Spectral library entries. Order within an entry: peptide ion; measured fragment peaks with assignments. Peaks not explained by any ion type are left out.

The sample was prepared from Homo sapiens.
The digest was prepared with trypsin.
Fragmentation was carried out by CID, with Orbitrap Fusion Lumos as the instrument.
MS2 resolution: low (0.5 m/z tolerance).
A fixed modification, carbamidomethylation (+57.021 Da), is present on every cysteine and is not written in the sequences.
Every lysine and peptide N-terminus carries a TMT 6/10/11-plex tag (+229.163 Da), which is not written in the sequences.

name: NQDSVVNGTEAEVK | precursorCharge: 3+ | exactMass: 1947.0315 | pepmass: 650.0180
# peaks
MZ 376.3 rel_int 90 ann y1
MZ 377.3 rel_int 18 ann y1 isotope
MZ 436.9 rel_int 5 ann b6++
MZ 475.3 rel_int 54 ann y2
MZ 476.3 rel_int 19 ann y2 isotope
MZ 522.5 rel_int 7 ann b8++
MZ 539.2 rel_int 6 ann y8++
MZ 573.1 rel_int 16 ann b9++
MZ 588.5 rel_int 6 ann y9++
MZ 604.4 rel_int 27 ann y3
MZ 637.7 rel_int 17 ann b10++
MZ 673.2 rel_int 43 ann b11++
MZ 675.5 rel_int 28 ann y4
MZ 676.5 rel_int 15 ann y4 isotope
MZ 728.4 rel_int 6 ann b12-H2O++
MZ 737.8 rel_int 100 ann b12++
MZ 773.5 rel_int 15 ann b5
MZ 774.5 rel_int 9 ann b5 isotope
MZ 786.8 rel_int 17 ann b13++
MZ 804.6 rel_int 5 ann y5
MZ 872.5 rel_int 22 ann b6
MZ 873.5 rel_int 15 ann b6 isotope
MZ 986.6 rel_int 5 ann b7
Match probability: 99%

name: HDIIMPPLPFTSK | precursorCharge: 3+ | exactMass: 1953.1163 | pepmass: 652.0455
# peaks
MZ 354.8 rel_int 5 ann b4++
MZ 376.3 rel_int 21 ann y1
MZ 377.3 rel_int 7 ann y1 isotope
MZ 404.8 rel_int 41 ann y5++
MZ 420.3 rel_int 6 ann b5++
MZ 463.3 rel_int 7 ann y2
MZ 468.8 rel_int 8 ann b6++
MZ 558.4 rel_int 100 ann y8++
MZ 564.4 rel_int 15 ann y3
MZ 574.0 rel_int 29 ann b8++
MZ 623.9 rel_int 7 ann y9++
MZ 696.0 rel_int 8 ann b10++
MZ 708.4 rel_int 10 ann b4
MZ 746.5 rel_int 6 ann b11++
MZ 789.8 rel_int 24 ann b12++
MZ 808.5 rel_int 29 ann y5
MZ 809.3 rel_int 5 ann y5 isotope
MZ 839.5 rel_int 53 ann b5
MZ 840.5 rel_int 9 ann b5 isotope
MZ 1146.7 rel_int 26 ann b8
Match probability: 99%